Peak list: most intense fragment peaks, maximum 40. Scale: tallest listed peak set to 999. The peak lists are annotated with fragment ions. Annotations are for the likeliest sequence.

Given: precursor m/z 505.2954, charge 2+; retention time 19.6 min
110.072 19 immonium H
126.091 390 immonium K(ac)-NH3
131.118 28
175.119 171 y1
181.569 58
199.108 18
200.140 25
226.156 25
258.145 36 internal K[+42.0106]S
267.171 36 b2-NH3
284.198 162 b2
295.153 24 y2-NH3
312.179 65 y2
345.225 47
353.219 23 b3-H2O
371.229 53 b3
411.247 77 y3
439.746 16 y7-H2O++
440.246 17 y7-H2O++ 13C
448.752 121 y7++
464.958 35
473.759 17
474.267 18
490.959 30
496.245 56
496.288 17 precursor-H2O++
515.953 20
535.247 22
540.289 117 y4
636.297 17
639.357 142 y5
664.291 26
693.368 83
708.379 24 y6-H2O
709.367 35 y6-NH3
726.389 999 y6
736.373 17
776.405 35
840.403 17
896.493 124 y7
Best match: LK[+42.0106]SVEVHR - almost certain
Elemental formula: C44H76N14O13
Calculated monoisotopic mass: 1008.5716 Da
Matched intensity: 82%
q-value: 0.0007
Species: Saccharomyces cerevisiae
Precursor neutral mass: 1008.576 Da
Residues the ladder does not order: none

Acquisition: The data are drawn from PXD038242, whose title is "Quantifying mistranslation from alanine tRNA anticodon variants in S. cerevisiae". The sample under study is from Saccharomyces cerevisiae. Sample conditions: material: cells; medium: medium lacking leucine and uracil. Enzyme: trypsin. Which instrument and fragmentation? Orbitrap Eclipse and HCD.